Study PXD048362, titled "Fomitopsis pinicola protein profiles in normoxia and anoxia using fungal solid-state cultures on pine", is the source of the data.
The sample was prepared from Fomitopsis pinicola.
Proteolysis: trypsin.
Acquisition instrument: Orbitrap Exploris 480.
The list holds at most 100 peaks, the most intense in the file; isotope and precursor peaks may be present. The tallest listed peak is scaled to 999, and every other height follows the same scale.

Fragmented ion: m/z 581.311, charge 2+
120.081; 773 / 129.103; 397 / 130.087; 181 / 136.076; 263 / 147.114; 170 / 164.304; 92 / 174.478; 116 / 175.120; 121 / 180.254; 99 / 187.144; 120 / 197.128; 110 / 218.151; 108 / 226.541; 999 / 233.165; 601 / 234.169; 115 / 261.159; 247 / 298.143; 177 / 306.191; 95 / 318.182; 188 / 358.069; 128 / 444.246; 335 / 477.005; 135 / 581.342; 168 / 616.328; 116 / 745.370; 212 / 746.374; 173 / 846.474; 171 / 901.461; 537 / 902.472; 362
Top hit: FLGVETAPEAK - 99%
Chemical formula: C53H84N12O17
Calculated monoisotopic mass: 1160.6077 Da
Bonds covered: 7 of 10
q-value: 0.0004
From protein: 3-isopropylmalate dehydratase (FOMPIDRAFT_1036341, S8E9Z5)
Neutral mass: 1160.607 Da
Identified fragments:
120.081 → F immonium
129.103 → y1-H2O
130.087 → y1-NH3
147.114 → y1
218.151 → y2
233.165 → a2
234.169 → a2 13C
261.159 → b2
318.182 → b3
444.246 → y4
616.328 → y6
745.370 → y7
746.374 → y7 13C
901.461 → y9
902.472 → y9 13C